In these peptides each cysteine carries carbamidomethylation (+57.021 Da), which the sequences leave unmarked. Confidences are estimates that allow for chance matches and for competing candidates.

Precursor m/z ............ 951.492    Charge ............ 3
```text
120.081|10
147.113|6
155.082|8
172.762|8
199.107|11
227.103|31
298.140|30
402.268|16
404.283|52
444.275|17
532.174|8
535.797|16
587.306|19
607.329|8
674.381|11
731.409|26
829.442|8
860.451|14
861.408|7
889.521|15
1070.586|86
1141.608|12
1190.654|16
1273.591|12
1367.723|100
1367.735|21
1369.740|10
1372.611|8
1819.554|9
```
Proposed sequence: TDSGLILEWEEVIPEAPLEGPLGPYK (prob. 0.90)
PTMs: none
Theoretical neutral mass: 2851.4531 Da
Intensity explained: 66%
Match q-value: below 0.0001
Protein: Tyrosine-protein kinase receptor TYRO3 (TYRO3, Q06418)
Position in protein: 334-359
Organism: Homo sapiens
Observed mass: 2851.454 Da
Order not shown by the fragments: T1-I6, L7-E8, W9-E11, V12-I13, P14-E15, P17-L18, P21-Y25
Fragment ions: 147.113 (y(1)) | 155.082 (int(GP)) | 199.107 (int(PE-CO)) | 227.103 (int(PE)) | 298.140 (int(PEA)) | 535.797 (y(10) 2+) | 587.306 (b(6)) | 674.381 (y(6)) | 731.409 (y(7)) | 829.442 (b(8)) | 860.451 (y(8)) | 1070.586 (y(10)) | 1141.608 (y(11)) | 1273.591 (b(11)) | 1367.723 (y(13))

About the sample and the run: Sample source (organism): Homo sapiens. Sample details: material: laser-microdissected glomeruli (FFPE kidney biopsy). The digestion used trypsin.